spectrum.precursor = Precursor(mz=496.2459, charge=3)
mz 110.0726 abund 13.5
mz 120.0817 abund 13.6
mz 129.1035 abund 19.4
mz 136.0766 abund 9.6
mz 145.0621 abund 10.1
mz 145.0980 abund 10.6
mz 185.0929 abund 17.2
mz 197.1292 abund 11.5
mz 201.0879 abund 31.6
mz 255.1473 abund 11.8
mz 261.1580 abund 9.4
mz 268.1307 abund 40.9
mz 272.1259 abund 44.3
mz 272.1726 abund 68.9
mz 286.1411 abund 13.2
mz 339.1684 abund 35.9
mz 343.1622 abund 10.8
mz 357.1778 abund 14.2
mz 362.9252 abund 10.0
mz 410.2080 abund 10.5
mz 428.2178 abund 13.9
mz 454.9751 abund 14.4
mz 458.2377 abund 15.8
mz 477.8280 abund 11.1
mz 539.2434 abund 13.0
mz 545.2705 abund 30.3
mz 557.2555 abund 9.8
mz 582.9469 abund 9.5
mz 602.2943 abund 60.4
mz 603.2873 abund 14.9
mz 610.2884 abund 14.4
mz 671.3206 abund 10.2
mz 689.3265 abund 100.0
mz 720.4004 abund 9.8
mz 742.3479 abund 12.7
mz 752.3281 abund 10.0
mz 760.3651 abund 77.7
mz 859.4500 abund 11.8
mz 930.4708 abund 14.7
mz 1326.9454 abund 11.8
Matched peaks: 145.0621 [internal SG], 185.0929 [b2], 201.0879 [internal AE], 255.1473 [y2-NH3], 268.1307 [b3-H2O], 272.1259 [internal AAE], 272.1726 [y2], 286.1411 [b3], 339.1684 [b4-H2O], 343.1622 [internal AAEA], 357.1778 [b4], 410.2080 [b5-H2O], 428.2178 [b5], 458.2377 [y4], 539.2434 [b6-H2O], 545.2705 [y5], 557.2555 [b6], 602.2943 [y6], 610.2884 [b7-H2O], 671.3206 [y7-H2O], 689.3265 [y7], 742.3479 [y8-H2O], 760.3651 [y8], 930.4708 [y10]
Candidate peptides:
- (+42.01)-AATAAEAVASGSGEPR (very high, 99%)
Mass error: +6.7 ppm
Source protein: Hypoxia-inducible factor 1-alpha inhibitor (HIF1AN, Q9NWT6)
Species: Homo sapiens
Measured neutral mass: 1485.716 Da
Order not shown by the fragments: A1-A2, A7-V8, G13-E14, P15-R16

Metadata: Sample organism: Homo sapiens. For digestion, trypsin was used. Fragmented using HCD.